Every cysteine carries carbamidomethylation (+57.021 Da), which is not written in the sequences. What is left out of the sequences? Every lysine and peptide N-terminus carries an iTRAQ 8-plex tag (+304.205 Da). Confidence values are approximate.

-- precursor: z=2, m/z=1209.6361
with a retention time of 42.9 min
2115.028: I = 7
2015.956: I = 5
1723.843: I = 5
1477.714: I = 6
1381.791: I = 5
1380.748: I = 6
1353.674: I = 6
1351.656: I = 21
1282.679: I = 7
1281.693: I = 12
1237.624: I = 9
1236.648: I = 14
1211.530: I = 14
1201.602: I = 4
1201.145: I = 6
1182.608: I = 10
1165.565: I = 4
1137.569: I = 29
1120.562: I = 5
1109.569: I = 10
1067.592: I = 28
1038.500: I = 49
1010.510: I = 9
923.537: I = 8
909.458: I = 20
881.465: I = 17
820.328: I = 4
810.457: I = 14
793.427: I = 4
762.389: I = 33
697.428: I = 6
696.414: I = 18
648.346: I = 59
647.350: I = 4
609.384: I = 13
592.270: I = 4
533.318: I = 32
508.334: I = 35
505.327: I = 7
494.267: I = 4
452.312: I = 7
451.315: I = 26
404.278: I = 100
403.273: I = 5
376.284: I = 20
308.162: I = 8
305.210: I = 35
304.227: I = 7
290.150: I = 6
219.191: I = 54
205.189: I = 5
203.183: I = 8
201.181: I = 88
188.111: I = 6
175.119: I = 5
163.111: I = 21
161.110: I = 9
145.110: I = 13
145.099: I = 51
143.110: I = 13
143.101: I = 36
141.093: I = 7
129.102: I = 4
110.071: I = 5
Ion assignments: 451.32 y1, 508.33 y2, 609.38 y3, 696.41 y4, 810.46 y5, 923.54 y6, 1067.59 y8, 1182.61 y9, 1281.69 y10, 1380.75 y11, 404.28 b1, 533.32 b2, 648.35 b3, 762.39 b4, 909.46 b5, 1038.50 b6, 1137.57 b7, 1236.65 b8, 1351.66 b9, 793.43 y5-NH3, 1477.71 b11-H2O, 376.28 a1, 505.33 a2, 881.47 a5, 1109.57 a7, 305.21 tag ion
Match: VEDNFEVVDGSLNSTGK (99%)
Mods: only the fixed ones
Calculated monoisotopic mass: 2417.2536 Da
Matched intensity: 57%
Protein: Putative ribosome-binding protein 1-like isoform X11 (C7M84_012482, A0A423UA04)
Neutral mass: 2417.258 Da
Residues the ladder does not order: G10-S11

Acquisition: The sample is from Penaeus vannamei. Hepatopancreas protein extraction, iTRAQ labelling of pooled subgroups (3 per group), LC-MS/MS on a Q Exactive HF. Recorded for this sample: material: hepatopancreas; treatment: white spot syndrome virus infection; time: 12 h post infection. The proteins had been digested by trypsin. MS instrument: Q Exactive HF.